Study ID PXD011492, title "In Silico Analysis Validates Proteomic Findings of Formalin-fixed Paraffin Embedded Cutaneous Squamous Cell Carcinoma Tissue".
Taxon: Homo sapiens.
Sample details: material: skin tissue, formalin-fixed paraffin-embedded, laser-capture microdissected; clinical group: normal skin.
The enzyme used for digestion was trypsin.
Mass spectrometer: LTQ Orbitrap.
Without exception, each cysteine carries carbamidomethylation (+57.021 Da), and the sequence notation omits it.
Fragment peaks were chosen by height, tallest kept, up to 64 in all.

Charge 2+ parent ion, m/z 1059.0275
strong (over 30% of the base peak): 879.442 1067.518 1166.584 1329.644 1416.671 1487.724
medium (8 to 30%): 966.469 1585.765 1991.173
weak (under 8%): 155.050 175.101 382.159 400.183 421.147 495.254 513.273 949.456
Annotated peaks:
mz,ion
879.442,y7
966.469,y8
1067.518,y9
1166.584,y10
1329.644,y11
1416.671,y12
1487.724,y13
Peptide call: VISSGSVASYVTSPQGFQFR, 90%
Mods: none
Formula: C95H145N25O30
Precursor error: -8.7 ppm
Matched intensity: 88%
Bonds covered: 7 of 19
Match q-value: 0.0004
From protein: Basement membrane-specific heparan sulfate proteoglycan core protein (HSPG2, P98160)
Protein positions: 168-187
Taxon: Homo sapiens
Neutral mass: 2116.040 Da
Order taken from the database: V1-V7, P14-R20